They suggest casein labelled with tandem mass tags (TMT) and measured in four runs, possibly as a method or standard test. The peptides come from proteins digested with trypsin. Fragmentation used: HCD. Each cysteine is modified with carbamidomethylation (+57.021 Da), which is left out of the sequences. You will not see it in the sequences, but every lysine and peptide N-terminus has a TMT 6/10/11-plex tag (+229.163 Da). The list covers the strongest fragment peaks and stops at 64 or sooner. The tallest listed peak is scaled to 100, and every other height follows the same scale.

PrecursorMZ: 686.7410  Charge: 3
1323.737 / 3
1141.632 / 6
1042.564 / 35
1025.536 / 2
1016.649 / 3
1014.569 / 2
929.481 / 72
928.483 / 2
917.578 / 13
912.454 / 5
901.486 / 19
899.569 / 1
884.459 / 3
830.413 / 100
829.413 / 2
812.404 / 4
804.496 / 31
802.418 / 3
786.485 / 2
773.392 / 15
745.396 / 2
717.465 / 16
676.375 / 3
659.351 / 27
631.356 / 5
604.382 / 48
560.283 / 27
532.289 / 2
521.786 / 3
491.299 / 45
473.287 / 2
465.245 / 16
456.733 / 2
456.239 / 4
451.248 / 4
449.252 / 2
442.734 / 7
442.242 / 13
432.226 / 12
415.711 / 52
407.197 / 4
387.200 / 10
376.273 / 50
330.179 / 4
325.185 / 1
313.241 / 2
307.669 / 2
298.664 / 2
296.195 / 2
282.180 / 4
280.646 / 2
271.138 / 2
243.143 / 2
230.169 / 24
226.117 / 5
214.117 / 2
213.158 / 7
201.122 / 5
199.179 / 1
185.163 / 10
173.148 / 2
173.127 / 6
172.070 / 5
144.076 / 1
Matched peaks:
internal-NG-CO: 144.076
internal-NG: 172.070
internal-LS-CO: 173.127
internal-VL-CO: 185.163
internal-LS: 201.122
internal-VL: 213.158
internal-VN: 214.117
tag ion: 230.169
internal-VNG: 271.138
y1: 376.273
b2: 432.226
y2-H2O: 473.287
y2: 491.299
a3: 532.289
b3: 560.283
y3: 604.382
a4: 631.356
b4: 659.351
y4: 717.465
a5: 745.396
b5: 773.392
y5-H2O: 786.485
a6: 802.418
y5: 804.496
b6-H2O: 812.404
b6: 830.413
y6-H2O: 899.569
a7: 901.486
b7-NH3: 912.454
y6: 917.578
b7: 929.481
a8: 1014.569
y7: 1016.649
b8-NH3: 1025.536
b8: 1042.564
b9: 1141.632
b11-H2O: 1323.737
Matches: {"SDQVNGVLVLSLLDK": "confident"}
Calculated mass: 2057.2138 Da
Bonds covered: 13 of 14
Observed mass: 2057.201 Da
Residues whose order the peaks leave open: S1-D2